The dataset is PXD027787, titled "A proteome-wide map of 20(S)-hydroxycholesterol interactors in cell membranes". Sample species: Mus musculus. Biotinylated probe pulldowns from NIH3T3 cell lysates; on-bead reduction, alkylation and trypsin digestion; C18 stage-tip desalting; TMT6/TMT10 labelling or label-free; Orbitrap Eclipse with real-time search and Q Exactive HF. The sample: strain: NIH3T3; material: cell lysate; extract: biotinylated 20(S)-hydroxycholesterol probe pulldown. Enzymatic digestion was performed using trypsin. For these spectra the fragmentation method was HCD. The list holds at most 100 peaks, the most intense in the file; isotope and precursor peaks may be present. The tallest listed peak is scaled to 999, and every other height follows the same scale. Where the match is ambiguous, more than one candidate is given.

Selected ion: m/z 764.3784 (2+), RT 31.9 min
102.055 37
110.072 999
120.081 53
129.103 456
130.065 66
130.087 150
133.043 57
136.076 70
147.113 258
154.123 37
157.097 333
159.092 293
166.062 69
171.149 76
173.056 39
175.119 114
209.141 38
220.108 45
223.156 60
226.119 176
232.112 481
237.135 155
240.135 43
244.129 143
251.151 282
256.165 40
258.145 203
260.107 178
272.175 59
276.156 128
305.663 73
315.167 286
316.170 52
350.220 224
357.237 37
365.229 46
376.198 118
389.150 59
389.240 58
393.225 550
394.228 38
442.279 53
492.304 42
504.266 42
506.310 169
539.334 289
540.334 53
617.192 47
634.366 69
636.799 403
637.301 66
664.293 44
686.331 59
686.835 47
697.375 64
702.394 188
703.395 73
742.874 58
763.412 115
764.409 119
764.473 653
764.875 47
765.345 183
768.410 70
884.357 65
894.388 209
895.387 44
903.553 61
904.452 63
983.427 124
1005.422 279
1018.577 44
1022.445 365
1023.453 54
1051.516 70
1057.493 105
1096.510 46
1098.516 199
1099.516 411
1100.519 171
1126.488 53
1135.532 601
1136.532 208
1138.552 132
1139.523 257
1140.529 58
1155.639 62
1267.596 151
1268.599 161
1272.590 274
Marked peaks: y1 +K 147.113 | y2 +E 276.156 | y3 +L 389.240 | y4 +D 504.266 | y5 +C(cam) 664.293 | y7 +ET 894.388 | y8 +Q 1022.445 | y9 +L 1135.532 | y10 +H 1272.590 | y10++ 636.799 | y11++ +V 686.331 | b1 +(carb)-I 157.097 | b2 +V 256.165 | b3 +H 393.225 | b4 +L 506.310 | b5 +Q 634.366 | b9 1139.523 | y1-NH3 130.087 | y2-H2O 258.145 | y8-NH3 1005.422 | a1 129.103 | a3 365.229 | VH-CO internal 209.141 | HL-CO internal 223.156 | VH internal 237.135 | HL internal 251.151 | VHL internal 350.220 | C(cam)DL internal 389.150 | imm. E 102.055 | imm. H 110.072 | imm. C(cam) 133.043 | b3 iso1 394.228 | y10++ iso1 637.301 | y11++ iso1 686.835 | y7 iso1 895.387 | y8 iso1 1023.453 | y9 iso1 1136.532 | b9 iso1 1140.529
ID: (carb)-IVHLQETC(cam)DLEK [0.90]
PTMs: carbamylation on the N-terminus and carbamidomethylation on C8
Protein match: Neurolysin, mitochondrial (Nln, Q91YP2)
Location: 146-157
Measured neutral mass: 1526.742 Da